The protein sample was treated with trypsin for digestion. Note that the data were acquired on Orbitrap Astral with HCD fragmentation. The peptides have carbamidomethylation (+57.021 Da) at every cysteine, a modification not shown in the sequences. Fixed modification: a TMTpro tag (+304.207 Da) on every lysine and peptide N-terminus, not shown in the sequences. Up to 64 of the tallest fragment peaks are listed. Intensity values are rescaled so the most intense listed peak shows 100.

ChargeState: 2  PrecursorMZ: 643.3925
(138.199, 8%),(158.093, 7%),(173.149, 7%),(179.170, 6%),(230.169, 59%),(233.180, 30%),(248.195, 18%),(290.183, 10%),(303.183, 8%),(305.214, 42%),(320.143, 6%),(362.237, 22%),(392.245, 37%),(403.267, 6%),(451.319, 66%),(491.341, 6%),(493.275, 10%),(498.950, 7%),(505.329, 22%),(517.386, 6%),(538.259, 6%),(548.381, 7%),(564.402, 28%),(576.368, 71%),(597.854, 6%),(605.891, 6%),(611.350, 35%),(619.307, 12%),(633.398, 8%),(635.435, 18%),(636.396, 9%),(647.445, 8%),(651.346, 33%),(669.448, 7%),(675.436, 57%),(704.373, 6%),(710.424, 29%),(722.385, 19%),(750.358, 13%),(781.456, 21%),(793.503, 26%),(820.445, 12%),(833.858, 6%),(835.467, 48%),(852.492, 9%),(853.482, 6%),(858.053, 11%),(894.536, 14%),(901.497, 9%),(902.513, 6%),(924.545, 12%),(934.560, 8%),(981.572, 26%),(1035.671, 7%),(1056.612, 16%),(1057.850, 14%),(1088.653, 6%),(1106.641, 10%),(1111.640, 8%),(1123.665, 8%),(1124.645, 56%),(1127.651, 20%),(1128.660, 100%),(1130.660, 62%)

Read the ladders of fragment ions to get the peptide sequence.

With a charge of 2+, the precursor at m/z 643.3925 amounts to 1284.770 Da as a neutral molecule.

Reading the y ions from the C-terminus, with water plus a proton (19.018) as the start:
y1 451.319: +432.301 = K(+304.21)
y2 564.402: +113.083 = L/I
y3 635.435: +71.033 = A
y5 793.503: +158.068 = possibly A + S, or G + T (order not shown)
y6 924.545: +131.042 = M
From the final y ion to the full peptide (MH+): 361.23 = G with the terminal +304.21

b ions in order from the N-terminus, measured from a proton (1.007):
b1 362.237: +361.230 = G with the terminal +304.21
b2 493.275: +131.038 = M
b4 651.346: +158.071 = possibly A + S, or G + T (order not shown)
b5 722.385: +71.039 = A
b6 835.467: +113.082 = L/I
Last b ion to MH+ minus water: 432.30 = K(+304.21)

These steps get as far as GM{158.071}ALK, leaving the gaps open. Any L could be I.

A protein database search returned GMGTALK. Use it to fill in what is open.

GT weighs 158.069, for the gap of 158.071.
Total: 1284.772 Da calculated, 1284.770 Da from the precursor.

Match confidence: highly likely
Ions assigned:
m/z 451.319: y1
m/z 564.402: y2
m/z 635.435: y3
m/z 793.503: y5
m/z 924.545: y6
m/z 362.237: b1
m/z 493.275: b2
m/z 651.346: b4
m/z 722.385: b5
m/z 835.467: b6
m/z 704.373: b5-H2O
m/z 305.214: tag ion